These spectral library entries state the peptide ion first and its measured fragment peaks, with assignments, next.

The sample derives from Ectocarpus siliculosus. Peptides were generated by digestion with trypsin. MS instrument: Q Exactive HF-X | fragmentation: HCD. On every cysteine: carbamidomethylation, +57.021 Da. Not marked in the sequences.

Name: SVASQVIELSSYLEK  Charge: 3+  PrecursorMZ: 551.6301
114.09	6	?
116.98	22	?
120.08	21	?
123.12	36	?
129.07	4	?
129.10	20	y1-H2O
130.09	9	y1-NH3
134.99	4	?
136.08	22	imm Y
143.09	20	?
143.12	4	?
145.05	12	?
147.11	19	y1
159.10	4	?
159.11	100	a2
166.16	7	?
175.12	4	?
178.05	3	?
184.13	12	?
185.16	6	?
187.11	40	b2
197.13	4	?
200.14	3	internal-QV-CO
201.12	10	internal-LS
202.11	70	?
215.14	9	internal-IE-CO
215.21	10	?
216.10	12	internal-SQ
216.12	8	?
223.11	5	internal-SY-CO
227.14	6	?
228.14	5	internal-QV
233.17	7	?
237.12	4	?
240.13	6	b3-H2O
243.13	16	internal-IE
245.15	9	?
251.10	5	internal-SY
258.14	25	b3
261.16	4	?
269.12	15	internal-ASQ-H2O
276.16	15	y2
283.15	5	?
284.19	18	?
284.52	4	?
284.68	19	?
285.18	20	?
287.13	26	internal-ASQ
302.28	5	?
315.17	9	internal-SQV
320.12	9	internal-SSY-H2O
325.72	7	?
338.13	10	internal-SSY
345.18	5	b4
346.15	5	?
358.21	5	?
362.20	4	?
367.26	5	?
378.91	4	?
384.74	8	?
386.20	21	internal-VASQ
389.24	17	y3
406.20	4	internal-YLE
425.78	5	?
426.27	4	?
433.21	4	?
437.21	5	?
451.22	7	internal-LSSY
455.22	22	b5-H2O
473.23	23	b5
485.29	22	?
499.29	4	?
503.21	6	?
526.32	6	?
537.28	4	?
544.24	5	?
554.29	21	b6-H2O
562.25	8	?
567.37	4	?
568.36	4	?
572.30	25	b6
580.26	4	?
628.33	5	?
639.33	21	y5
667.37	3	b7-H2O
685.38	7	b7
686.40	4	?
693.34	5	?
697.87	4	?
708.35	5	?
726.37	55	y6
768.47	4	?
839.45	35	y7
842.48	5	?
950.49	10	y8-H2O
968.49	47	y8
988.42	17	?
1005.41	5	?
1081.57	19	y9
1180.64	6	y10
P(correct): 99%

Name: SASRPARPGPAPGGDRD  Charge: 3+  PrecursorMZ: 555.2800
115.09	7	?
129.10	27	?
130.09	6	?
131.08	45	a2
134.04	6	y1
159.08	37	b2
161.09	9	?
166.06	5	?
169.10	6	?
175.12	22	?
189.09	22	?
215.73	22	?
227.11	9	?
237.13	10	?
242.01	6	?
244.17	31	?
246.11	5	b3
257.14	7	?
270.14	10	?
273.12	5	y2-NH3
285.13	13	?
290.15	34	y2
294.17	6	?
302.27	12	?
308.64	17	y6++
347.18	9	?
363.70	26	b7++
385.18	5	b4-NH3
396.72	5	?
397.22	17	?
400.27	23	?
402.21	14	b4
411.23	98	?
425.21	34	?
433.22	10	?
446.65	11	?
447.22	10	?
460.76	25	?
466.19	7	?
467.90	7	?
469.72	10	y10++
490.76	25	?
491.25	16	?
496.27	6	?
501.94	5	?
504.28	15	?
510.93	15	?
511.60	15	?
516.27	6	b11-NH3++
516.94	89	?
519.22	6	y5
520.30	6	?
523.78	6	?
524.29	7	?
524.79	15	b11++
527.32	6	?
532.79	8	?
533.91	10	?
535.60	17	?
537.33	60	?
538.32	20	?
543.60	9	?
544.28	11	?
545.28	11	?
545.80	22	?
545.94	5	?
546.30	28	?
546.79	10	?
549.28	29	prec-H2O+++
549.94	15	?
572.28	14	?
573.30	6	?
581.22	13	?
601.82	13	b13++
616.26	43	y6
630.83	12	?
631.82	66	y13++
668.37	5	?
684.28	6	?
684.40	100	?
687.34	8	?
687.85	64	b15++
693.35	9	?
696.35	8	?
696.86	9	?
709.36	12	?
710.26	19	?
710.38	6	?
744.87	37	y15-NH3++
784.36	8	y8
821.45	45	?
823.43	6	?
841.36	5	?
863.45	12	b9-NH3
865.44	18	?
868.34	9	?
873.48	10	?
893.44	5	?
920.52	10	?
938.42	15	y10
P(correct): 99%

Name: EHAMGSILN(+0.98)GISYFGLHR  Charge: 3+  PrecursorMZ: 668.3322
143.12	6	internal-GI-CO
145.05	4	?
147.11	4	?
159.09	4	?
171.11	4	internal-GI
173.13	6	internal-SI-CO
175.12	20	y1
177.00	18	?
179.00	7	?
187.14	5	?
201.12	6	internal-SI
202.11	29	?
205.04	4	?
207.11	4	?
215.38	6	?
219.15	8	?
221.10	6	?
223.11	13	internal-SY-CO
229.12	8	internal-LN(+0.98)
240.13	7	internal-GSI-H2O
249.10	15	b2-H2O
251.10	5	internal-SY
258.14	5	internal-GSI
267.11	25	b2
283.14	4	?
284.19	10	?
285.18	11	?
286.14	8	internal-LN(+0.98)G
312.18	10	y2
315.18	8	y5++
320.14	9	b3-H2O
325.72	4	?
338.15	16	b3
359.03	8	?
361.03	4	?
396.71	4	y6++
425.26	4	y3
425.77	4	?
426.27	7	?
440.23	9	y7++
449.19	9	?
460.22	5	?
463.21	9	?
467.23	4	?
467.31	5	?
469.19	4	b4
482.28	37	y4
485.29	8	?
508.20	4	b5-H2O
516.26	4	?
526.33	5	?
526.83	4	?
567.36	7	?
567.86	8	?
568.37	8	?
577.22	8	?
595.22	14	b6-H2O
602.34	4	?
612.25	13	?
613.24	18	b6
626.27	17	?
627.26	5	?
629.35	43	y5
659.36	6	?
680.32	5	?
690.30	9	?
693.40	4	?
698.32	6	a7
708.31	22	b7-H2O
711.32	9	?
725.34	9	?
726.32	25	b7
768.45	4	?
773.40	6	?
792.41	32	y6
821.40	4	b8-H2O
839.40	9	b8
856.47	5	?
858.40	4	?
861.44	5	y7-H2O
862.43	7	?
872.41	5	?
879.45	100	y7
886.47	6	?
919.43	4	?
936.42	4	b9-H2O
954.43	5	b9
968.56	4	?
970.51	4	?
992.53	6	y8
993.44	9	b10-H2O
1011.45	28	b10
1041.55	7	?
1042.54	4	?
1049.55	17	y9
1058.56	4	?
1090.56	7	?
1164.58	22	y10
1193.56	4	b12-H2O
1277.67	8	y11
P(correct): 99%